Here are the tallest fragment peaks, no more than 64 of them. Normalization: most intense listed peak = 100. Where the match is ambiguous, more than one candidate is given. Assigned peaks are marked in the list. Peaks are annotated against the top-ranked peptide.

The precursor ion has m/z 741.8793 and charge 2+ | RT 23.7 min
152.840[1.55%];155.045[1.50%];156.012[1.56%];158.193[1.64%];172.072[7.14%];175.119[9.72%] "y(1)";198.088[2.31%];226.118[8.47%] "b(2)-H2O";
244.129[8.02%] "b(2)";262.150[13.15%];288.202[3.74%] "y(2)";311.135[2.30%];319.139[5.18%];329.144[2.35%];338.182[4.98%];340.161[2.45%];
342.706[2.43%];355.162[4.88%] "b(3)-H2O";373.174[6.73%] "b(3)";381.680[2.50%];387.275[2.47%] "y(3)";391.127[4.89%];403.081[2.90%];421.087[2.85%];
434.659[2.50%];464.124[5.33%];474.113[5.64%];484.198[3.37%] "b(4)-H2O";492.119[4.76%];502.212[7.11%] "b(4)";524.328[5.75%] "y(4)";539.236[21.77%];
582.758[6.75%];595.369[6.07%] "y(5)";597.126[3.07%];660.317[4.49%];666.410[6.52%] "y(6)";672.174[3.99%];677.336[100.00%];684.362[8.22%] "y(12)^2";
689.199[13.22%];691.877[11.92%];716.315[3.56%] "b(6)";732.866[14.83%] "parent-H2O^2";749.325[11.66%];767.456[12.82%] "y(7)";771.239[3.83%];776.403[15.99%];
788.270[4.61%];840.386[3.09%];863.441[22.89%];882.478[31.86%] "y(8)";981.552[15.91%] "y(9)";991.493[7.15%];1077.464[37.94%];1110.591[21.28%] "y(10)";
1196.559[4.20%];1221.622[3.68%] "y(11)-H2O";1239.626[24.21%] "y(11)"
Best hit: DKEEVDTAAHVIR, confident
PTMs: none; Calculated mass: 1481.7474 Da; Precursor mass error: -2.3 ppm; Explained intensity: 37%; Bond coverage: 12 of 12; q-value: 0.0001; Neutral mass: 1481.744 Da

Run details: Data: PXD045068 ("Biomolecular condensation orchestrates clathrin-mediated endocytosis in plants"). The material is from Arabidopsis thaliana. The study asks how the disordered TPLATE complex subunits AtEH1 and AtEH2 drive biomolecular condensation during clathrin-mediated endocytosis in plants. Proximity labelling with AtEH1 fused to TurboID in Arabidopsis cell suspension cultures identified proximal proteins, compared against a large set of TurboID experiments with unrelated baits. PSB-D Arabidopsis cell suspension cultures expressing AtEH1-linker-TurboID; biotinylated proteins streptavidin-enriched and digested; LC-MS/MS on Q Exactive; Mascot search; enrichment scored against unrelated-bait TurboID datasets. The sample: strain: PSB-D; material: cell suspension culture. Proteins were cut into peptides with trypsin. Acquisition instrument: Q Exactive.